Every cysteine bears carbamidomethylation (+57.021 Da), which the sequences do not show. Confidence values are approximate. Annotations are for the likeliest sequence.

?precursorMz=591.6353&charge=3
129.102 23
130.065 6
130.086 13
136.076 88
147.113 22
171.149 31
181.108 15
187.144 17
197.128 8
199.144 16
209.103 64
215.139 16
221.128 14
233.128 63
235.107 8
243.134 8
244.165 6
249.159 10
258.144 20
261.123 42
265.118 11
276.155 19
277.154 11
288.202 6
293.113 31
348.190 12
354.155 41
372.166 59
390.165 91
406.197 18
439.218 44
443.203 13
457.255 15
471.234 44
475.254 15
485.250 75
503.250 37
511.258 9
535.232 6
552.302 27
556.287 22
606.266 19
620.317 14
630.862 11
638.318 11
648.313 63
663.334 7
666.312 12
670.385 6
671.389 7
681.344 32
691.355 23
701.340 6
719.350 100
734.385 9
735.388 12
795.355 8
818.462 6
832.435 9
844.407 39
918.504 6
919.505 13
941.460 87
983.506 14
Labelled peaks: 129.102 y1-H2O; 130.086 y1-NH3; 136.076 imm. Y; 147.113 y1; 181.108 a2; 209.103 b2; 215.139 int(EI-CO); 233.128 int(PY-CO); 235.107 int(AY); 243.134 int(EI); 249.159 int(YI-CO); 258.144 y2-H2O; 261.123 int(PY); 265.118 int(YE-CO); 276.155 y2; 277.154 int(YI); 293.113 int(YE); 348.190 int(AYI); 354.155 b3-H2O; 372.166 b3; 390.165 int(PYE); 406.197 int(YEI); 439.218 y3; 457.255 a4; 471.234 y7 2+; 485.250 b4; 503.250 int(LPYE); 511.258 int(AYIY); 552.302 y4; 620.317 a5; 648.313 b5; 663.334 y5-H2O; 666.312 int(PYEIY); 681.344 y5; 691.355 a6; 701.340 b6-H2O; 719.350 b6; 795.355 int(PYEIYE); 832.435 b7; 844.407 y6; 941.460 y7
Proposed peptide: HAYIYALPYEIYEK
Certainty: 0.99
Modified residues: none | Molecular formula: C87H121N17O23 | Calculated mass: 1771.8821 Da | Error: +1.1 ppm | Backbone bonds with an ion: 12 of 13 | Protein: Acetate kinase (ackA, O52594) | Organism: Acetivibrio thermocellus | Residues the ladder does not order: H1-A2

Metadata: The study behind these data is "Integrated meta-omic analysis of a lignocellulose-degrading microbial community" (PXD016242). A cellulose-degrading, methane-producing microbial consortium (SEM1b) enriched from a biogas reactor was grown on spruce cellulose and sampled over its life cycle at eight time points in triplicate flasks. Metaproteomics, with metatranscriptomics and metabolomics, was used to estimate absolute protein and RNA levels and protein-to-RNA ratios per population over time. For digestion, trypsin was used. Run on Q Exactive, fragmented with HCD.